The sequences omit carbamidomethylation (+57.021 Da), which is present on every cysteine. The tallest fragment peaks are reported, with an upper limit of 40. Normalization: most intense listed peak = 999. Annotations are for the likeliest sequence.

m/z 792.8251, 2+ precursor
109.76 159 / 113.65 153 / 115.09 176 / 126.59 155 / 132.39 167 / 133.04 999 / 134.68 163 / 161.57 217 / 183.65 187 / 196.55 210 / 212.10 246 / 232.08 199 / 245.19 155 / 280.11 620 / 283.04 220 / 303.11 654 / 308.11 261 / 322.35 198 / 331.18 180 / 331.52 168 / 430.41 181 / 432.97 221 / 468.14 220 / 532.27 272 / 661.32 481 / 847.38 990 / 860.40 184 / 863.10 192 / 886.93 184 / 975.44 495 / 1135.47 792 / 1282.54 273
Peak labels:
mz,ion
532.27,y4
661.32,y5
847.38,y7
975.44,y8
1135.47,y9
1282.54,y10
303.11,b3
115.09,a2
232.08,int AC
280.11,int CF-CO
308.11,int CF
468.14,int CFC
133.04,Imm-C(cam)
Candidate: AACFCQGEERDEL, very high
Precursor error: +0.8 ppm
Explained intensity: 65%
Bond coverage: 6 of 12
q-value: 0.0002
Protein match: Group XIIB secretory phospholipase A2-like protein (PLA2G12B, A0A671TP37)
Location: 201-213
Order not shown by the fragments: A1-C3, G7-E8, R10-L13

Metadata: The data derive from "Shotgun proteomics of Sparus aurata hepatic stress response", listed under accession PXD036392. The analysed material came from Sparus aurata. Sample conditions: material: liver; trial: net handling; time: 45 days. Enzyme: trypsin. The spectra were recorded on Q Exactive.